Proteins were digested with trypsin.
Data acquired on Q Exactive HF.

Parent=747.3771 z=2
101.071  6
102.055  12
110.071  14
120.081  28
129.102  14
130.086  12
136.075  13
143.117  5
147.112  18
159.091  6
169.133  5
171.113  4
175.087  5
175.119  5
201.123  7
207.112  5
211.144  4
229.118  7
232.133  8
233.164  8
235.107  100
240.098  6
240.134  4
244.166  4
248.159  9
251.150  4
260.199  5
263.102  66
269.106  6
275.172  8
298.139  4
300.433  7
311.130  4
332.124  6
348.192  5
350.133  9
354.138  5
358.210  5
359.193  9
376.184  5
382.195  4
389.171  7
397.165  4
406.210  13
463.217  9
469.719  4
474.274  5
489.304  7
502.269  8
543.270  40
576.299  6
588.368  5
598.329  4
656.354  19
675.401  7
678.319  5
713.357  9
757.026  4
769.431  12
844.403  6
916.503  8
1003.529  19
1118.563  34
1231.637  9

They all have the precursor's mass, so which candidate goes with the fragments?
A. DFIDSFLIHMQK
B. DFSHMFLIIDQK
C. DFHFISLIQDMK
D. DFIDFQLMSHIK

DFIDSFLIHMQK (A). Matched b and y ion counts: 13 for A, 5 for B, 4 for C and 8 for D.

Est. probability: 99%
Fragment ions: 147.112 y1, 275.172 y2, 406.210 y3, 543.270 y4, 656.354 y5, 769.431 y6, 916.503 y7, 1003.529 y8, 502.269 y8 2+, 1118.563 y9, 1231.637 y10, 263.102 b2, 376.184 b3, 129.102 y1-H2O, 130.086 y1-NH3, 235.107 a2, 348.192 a3, 201.123 ID-CO internal, 229.118 ID internal, 251.150 IH internal, 269.106 HM internal, 332.124 DSF-H2O internal, 350.133 DSF internal, 397.165 HMQ internal, 463.217 FIDS internal, 101.071 imm(Q), 110.071 imm(H), 120.081 imm(F)